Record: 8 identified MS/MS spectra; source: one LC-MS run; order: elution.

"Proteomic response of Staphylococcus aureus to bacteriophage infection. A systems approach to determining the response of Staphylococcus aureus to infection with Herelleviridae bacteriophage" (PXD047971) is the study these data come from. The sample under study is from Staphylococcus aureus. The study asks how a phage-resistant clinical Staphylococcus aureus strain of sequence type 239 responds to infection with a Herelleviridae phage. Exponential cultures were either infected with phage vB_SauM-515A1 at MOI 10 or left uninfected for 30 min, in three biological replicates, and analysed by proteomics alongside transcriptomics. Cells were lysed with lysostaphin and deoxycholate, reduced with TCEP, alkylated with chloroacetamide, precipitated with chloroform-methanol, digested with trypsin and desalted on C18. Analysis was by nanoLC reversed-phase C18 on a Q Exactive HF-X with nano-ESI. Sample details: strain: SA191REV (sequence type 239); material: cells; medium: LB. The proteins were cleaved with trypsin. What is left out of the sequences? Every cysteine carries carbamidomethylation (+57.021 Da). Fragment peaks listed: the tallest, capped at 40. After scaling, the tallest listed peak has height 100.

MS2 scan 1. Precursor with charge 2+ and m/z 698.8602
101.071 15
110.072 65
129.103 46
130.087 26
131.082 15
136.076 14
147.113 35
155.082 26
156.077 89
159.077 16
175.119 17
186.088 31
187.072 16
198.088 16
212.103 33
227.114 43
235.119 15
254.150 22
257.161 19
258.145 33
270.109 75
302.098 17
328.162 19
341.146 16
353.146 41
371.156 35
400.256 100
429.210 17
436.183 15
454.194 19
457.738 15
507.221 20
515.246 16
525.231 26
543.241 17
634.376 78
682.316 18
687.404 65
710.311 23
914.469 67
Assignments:
147.113  y(1)
687.404  y(6)
159.077  b(2)
710.311  b(7)
129.103  y(1)-H2O
130.087  y(1)-NH3
257.161  y(2)-H2O
258.145  y(2)-NH3
198.088  b(3)-H2O
131.082  a(2)
682.316  a(7)
302.098  GED internal
101.071  Imm-Q
110.072  Imm-H
Interpretation: GTGEDIHPTTLQK
Confidence: 0.90
Modifications: none
Stretches of unproven order: G1-T2, G3-H7, P8-Q12

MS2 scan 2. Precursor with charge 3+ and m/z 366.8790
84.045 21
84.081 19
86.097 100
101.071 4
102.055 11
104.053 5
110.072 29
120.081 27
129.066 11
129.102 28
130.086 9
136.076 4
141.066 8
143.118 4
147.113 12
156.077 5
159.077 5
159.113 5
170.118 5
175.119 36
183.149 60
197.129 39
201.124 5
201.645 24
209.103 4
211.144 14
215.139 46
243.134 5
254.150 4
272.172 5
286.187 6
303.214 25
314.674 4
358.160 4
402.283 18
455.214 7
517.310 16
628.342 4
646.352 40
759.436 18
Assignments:
175.119  y(1)
303.214  y(2)
402.283  y(3)
201.645  y(3)^2+
517.310  y(4)
646.352  y(5)
759.436  y(6)
243.134  b(2)
286.187  y(2)-NH3
628.342  y(5)-H2O
314.674  y(5)-H2O^2+
102.055  a(1)
215.139  a(2)
183.149  LP-CO internal
211.144  LP internal
358.160  IED internal
455.214  PIED internal
84.045  Imm-E-H2O
84.081  Imm-K-NH3
86.097  Imm-L/I
Interpretation: ELPIEDVKR
Confidence: 0.90
Modifications: none
Stretches of unproven order: E1-L2

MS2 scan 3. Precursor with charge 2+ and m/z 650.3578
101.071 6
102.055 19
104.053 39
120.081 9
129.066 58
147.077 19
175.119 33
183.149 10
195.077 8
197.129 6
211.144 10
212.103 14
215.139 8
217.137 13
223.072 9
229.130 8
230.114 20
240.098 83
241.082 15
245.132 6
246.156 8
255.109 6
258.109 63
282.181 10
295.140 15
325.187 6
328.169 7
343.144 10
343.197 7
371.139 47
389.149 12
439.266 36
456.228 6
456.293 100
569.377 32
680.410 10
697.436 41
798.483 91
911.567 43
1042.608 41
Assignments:
175.119  y(1)
246.156  y(2)
456.293  y(4)
569.377  y(5)
697.436  y(6)
798.483  y(7)
911.567  y(8)
1042.608  y(9)
258.109  b(2)
389.149  b(3)
229.130  y(2)-NH3
439.266  y(4)-NH3
680.410  y(6)-NH3
240.098  b(2)-H2O
241.082  b(2)-NH3
371.139  b(3)-H2O
102.055  a(1)
230.114  a(2)
183.149  IP-CO internal
197.129  LT-H2O internal
211.144  IP internal
215.139  LT internal
217.137  ML-CO internal
245.132  ML internal
282.181  PLA internal
325.187  LTQ-H2O internal
343.197  LTQ internal
101.071  Imm-Q
104.053  Imm-M
Interpretation: EQMLTQIPLAR
Confidence: 0.99
Modifications: none
Protein's organism: Staphylococcus aureus
Stretches of unproven order: E1-Q2, P8-L9

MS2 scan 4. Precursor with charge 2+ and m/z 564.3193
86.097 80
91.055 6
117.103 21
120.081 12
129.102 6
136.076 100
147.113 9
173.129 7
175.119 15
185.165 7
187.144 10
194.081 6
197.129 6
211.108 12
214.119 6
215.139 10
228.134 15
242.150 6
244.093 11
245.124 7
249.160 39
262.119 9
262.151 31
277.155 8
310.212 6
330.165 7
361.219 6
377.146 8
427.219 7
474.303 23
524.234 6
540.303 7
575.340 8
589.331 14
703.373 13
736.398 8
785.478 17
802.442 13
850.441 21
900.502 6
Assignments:
147.113  y(1)
575.340  y(5)
785.478  y(7)
900.502  y(8)
228.134  b(2)
129.102  y(1)-H2O
211.108  b(2)-NH3
330.165  LSE internal
427.219  PLSE internal
540.303  PLSEL internal
86.097  Imm-L/I
Interpretation: VQDPLSELVK
Confidence: 0.90
Modifications: none
Stretches of unproven order: V1-Q2, P4-L5, S6-V9

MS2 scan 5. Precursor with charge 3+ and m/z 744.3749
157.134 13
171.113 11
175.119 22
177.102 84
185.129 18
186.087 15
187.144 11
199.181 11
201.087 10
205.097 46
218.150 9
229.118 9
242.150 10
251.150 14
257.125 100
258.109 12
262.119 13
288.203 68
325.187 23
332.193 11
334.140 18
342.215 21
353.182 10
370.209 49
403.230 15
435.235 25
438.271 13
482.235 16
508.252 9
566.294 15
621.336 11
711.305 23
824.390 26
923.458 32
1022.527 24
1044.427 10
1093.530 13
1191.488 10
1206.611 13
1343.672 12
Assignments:
218.150  y(2)
332.193  y(3)
403.230  y(4)
566.294  y(5)
1093.530  y(10)
1206.611  y(11)
1343.672  y(12)
205.097  b(2)
334.140  b(3)
177.102  a(2)
242.150  ALG internal
257.125  ANA internal
258.109  GAE internal
Interpretation: GFEALGAEIHLENGNIYANAK
Confidence: 0.90
Modifications: none
Protein's organism: Staphylococcus aureus
Stretches of unproven order: G1-F2, A4-I9, E12-I16, A20-K21

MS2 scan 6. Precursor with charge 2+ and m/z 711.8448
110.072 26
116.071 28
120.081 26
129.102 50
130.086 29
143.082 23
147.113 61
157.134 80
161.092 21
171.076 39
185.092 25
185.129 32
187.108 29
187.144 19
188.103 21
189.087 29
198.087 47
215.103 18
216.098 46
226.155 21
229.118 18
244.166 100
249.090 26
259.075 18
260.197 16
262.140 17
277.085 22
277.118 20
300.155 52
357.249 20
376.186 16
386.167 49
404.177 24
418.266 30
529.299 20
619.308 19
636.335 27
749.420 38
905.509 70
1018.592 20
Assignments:
147.113  y(1)
244.166  y(2)
357.249  y(3)
277.085  b(2)
129.102  y(1)-H2O
130.086  y(1)-NH3
226.155  y(2)-H2O
259.075  b(2)-H2O
249.090  a(2)
376.186  FEV internal
120.081  Imm-F
Interpretation: M(ox)EEDGLFEVLPK
Confidence: 0.90
Modifications: oxidation on M1
Protein's organism: Staphylococcus aureus
Stretches of unproven order: M1-E2, E3-V9

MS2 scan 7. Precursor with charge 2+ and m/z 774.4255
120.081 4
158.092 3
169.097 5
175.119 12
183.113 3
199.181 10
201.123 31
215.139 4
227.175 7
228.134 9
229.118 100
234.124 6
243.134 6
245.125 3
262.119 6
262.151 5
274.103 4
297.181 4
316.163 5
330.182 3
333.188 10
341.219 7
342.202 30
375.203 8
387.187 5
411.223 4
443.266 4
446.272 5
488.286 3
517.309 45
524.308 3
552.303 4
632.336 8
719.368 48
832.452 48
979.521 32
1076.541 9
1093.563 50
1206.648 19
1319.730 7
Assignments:
175.119  y(1)
262.151  y(2)
333.188  y(3)
446.272  y(4)
517.309  y(5)
632.336  y(6)
719.368  y(7)
832.452  y(8)
979.521  y(9)
1093.563  y(10)
1206.648  y(11)
1319.730  y(12)
229.118  b(2)
342.202  b(3)
158.092  y(1)-NH3
245.125  y(2)-NH3
316.163  y(3)-NH3
1076.541  y(10)-NH3
552.303  b(5)-NH3
201.123  a(2)
199.181  LL-CO internal
215.139  EL-CO internal
227.175  LL internal
228.134  LN internal
234.124  NF-CO internal
243.134  EL internal
262.119  NF internal
274.103  SDA internal
341.219  LLN internal
375.203  LNF internal
387.187  ISDA internal
488.286  LLNF internal
120.081  Imm-F
Interpretation: VELLNFISDAIASR
Confidence: 0.99
Modifications: none
Protein's organism: Staphylococcus aureus
Stretches of unproven order: V1-E2

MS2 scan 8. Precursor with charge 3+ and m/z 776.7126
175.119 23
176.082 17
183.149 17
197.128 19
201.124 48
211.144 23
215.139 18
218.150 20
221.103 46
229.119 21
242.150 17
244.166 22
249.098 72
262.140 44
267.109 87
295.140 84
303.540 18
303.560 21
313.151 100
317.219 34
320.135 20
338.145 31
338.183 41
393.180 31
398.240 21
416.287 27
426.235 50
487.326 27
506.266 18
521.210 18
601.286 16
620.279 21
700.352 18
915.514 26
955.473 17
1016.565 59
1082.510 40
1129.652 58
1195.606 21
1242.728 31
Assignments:
262.140  y(2)
393.180  y(3)
506.266  y(4)
1082.510  y(10)
1195.606  y(11)
267.109  b(2)
338.145  b(3)
249.098  b(2)-H2O
320.135  b(3)-H2O
521.210  b(5)-H2O
620.279  b(6)-H2O
Interpretation: EHASNVGISTHLETAAGFLMDK
Confidence: 0.90
Modifications: none
Stretches of unproven order: E1-H2, S4-H11, E13-F18, D21-K22